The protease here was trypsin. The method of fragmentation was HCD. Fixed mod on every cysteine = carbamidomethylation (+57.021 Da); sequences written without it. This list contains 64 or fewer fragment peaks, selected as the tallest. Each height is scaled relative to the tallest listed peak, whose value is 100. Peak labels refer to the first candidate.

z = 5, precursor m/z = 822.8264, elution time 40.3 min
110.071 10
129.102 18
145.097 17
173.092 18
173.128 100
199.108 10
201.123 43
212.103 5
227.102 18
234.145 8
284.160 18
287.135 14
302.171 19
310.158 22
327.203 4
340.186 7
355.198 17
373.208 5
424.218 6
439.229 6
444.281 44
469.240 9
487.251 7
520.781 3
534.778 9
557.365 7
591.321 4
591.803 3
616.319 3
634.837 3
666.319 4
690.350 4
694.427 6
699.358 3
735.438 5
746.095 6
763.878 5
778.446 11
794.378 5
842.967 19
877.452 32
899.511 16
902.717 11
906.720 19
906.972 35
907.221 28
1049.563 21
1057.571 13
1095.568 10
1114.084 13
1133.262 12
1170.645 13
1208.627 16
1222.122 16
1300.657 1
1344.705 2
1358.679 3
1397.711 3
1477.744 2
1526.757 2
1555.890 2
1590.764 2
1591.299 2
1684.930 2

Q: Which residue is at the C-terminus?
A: Lysine, K.

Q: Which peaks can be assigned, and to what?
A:
imm H 110.07
y1-H2O 129.10
internal TA-CO 145.10
internal TA 173.09
a2 173.13
internal PE-CO 199.11
b2 201.12
internal NP 212.10
internal PE 227.10
y2 234.15
b3-H2O 284.16
internal TAN 287.14
b3 302.17
internal PEL 340.19
b4-H2O 355.20
b4 373.21
y4 444.28
b5-H2O 469.24
b5 487.25
y5 557.37
y6 694.43
y14(2+) 778.45
y15(2+) 842.97
y16(2+) 899.51
y19(2+) 1049.56
y9 1057.57
y29(3+) 1095.57
y20(2+) 1114.08
y30(3+) 1133.26
y10 1170.65
y32(3+) 1208.63
y22(2+) 1222.12
y24(2+) 1358.68
y14 1555.89
y15 1684.93

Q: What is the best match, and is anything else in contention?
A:
  SLTANPELIDRLACLSEEGNEIESGKIIFSEHLPLSK, probability 99%